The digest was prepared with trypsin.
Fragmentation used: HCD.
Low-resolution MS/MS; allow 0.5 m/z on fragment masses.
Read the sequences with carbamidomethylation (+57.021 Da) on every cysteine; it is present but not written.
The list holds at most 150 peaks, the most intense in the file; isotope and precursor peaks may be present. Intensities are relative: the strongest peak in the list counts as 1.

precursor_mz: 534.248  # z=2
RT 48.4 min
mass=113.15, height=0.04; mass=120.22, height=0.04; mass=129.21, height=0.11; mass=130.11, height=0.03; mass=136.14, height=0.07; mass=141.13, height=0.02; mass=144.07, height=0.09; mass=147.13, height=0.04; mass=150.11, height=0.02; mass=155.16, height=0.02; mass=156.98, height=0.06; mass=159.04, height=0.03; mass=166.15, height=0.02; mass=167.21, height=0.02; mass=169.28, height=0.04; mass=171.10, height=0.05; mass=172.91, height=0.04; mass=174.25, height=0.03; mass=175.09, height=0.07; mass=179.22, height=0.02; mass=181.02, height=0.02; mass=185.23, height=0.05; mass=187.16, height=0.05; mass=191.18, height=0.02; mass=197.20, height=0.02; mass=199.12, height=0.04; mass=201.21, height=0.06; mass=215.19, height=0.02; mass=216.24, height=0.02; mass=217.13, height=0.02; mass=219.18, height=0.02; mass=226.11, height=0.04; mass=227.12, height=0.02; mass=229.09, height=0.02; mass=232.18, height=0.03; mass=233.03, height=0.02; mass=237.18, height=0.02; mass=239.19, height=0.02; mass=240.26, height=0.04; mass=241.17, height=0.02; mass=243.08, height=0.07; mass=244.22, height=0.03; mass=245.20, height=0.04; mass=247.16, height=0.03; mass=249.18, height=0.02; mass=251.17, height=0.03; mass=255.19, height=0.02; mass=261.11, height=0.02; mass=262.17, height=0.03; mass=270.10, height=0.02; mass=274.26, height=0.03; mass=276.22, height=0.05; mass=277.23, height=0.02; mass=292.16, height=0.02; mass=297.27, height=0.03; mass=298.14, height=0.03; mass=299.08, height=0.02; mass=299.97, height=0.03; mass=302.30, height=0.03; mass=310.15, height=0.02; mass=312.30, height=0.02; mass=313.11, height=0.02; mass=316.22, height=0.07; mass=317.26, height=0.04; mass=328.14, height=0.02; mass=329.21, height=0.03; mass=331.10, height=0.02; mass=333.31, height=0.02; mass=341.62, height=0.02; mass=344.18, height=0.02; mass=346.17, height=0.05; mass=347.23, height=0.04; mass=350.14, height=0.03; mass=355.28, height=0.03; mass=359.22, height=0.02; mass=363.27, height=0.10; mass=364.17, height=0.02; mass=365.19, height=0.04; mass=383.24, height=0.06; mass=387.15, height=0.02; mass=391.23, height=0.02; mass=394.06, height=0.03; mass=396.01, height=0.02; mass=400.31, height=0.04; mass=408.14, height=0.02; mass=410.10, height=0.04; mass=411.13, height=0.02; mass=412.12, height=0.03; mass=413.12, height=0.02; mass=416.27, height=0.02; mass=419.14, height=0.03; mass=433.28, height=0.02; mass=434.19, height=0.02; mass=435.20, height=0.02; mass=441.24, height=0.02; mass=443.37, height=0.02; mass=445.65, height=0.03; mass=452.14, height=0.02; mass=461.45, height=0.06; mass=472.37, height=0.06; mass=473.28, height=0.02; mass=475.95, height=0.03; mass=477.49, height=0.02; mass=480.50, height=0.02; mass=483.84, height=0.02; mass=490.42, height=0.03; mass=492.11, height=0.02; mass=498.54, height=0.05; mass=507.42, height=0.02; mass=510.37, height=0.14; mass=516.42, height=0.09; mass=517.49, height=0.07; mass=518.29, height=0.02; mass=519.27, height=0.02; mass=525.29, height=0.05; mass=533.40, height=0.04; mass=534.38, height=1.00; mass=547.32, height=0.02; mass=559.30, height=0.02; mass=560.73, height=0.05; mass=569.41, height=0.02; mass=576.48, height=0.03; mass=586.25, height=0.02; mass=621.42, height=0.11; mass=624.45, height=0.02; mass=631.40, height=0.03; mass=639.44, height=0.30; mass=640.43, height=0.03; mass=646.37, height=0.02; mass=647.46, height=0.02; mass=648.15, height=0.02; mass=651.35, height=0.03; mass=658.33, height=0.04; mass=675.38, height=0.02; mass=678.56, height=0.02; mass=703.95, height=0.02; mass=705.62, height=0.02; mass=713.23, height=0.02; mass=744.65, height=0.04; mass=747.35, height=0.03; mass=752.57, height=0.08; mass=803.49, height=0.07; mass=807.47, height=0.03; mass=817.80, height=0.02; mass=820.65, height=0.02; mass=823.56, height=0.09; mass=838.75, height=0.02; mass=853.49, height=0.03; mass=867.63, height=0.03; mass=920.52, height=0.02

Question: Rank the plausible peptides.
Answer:
1. EDALEFSEK [0.99]

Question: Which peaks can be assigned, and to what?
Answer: Imm-F 120.22, y1-H2O+ 129.21, y1+ 147.13, b2+ 245.20, y2+ 276.22, b3+ 316.22, y3+ 363.27, y3+ 13C 364.17, y4+ 510.37, p-H2O++ 525.29, y5+ 639.44, y5+ 13C 640.43, y6+ 752.57, y7+ 823.56, y8-H2O+ 920.52

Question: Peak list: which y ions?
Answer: y1, y2, y3, y4, y5, y6 and y7.

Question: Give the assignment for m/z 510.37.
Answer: The signal at m/z 510.37 is annotated y4+: the last 4 residues (FSEK), charge 1+.

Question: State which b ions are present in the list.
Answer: b2 and b3.

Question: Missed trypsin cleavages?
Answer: Zero.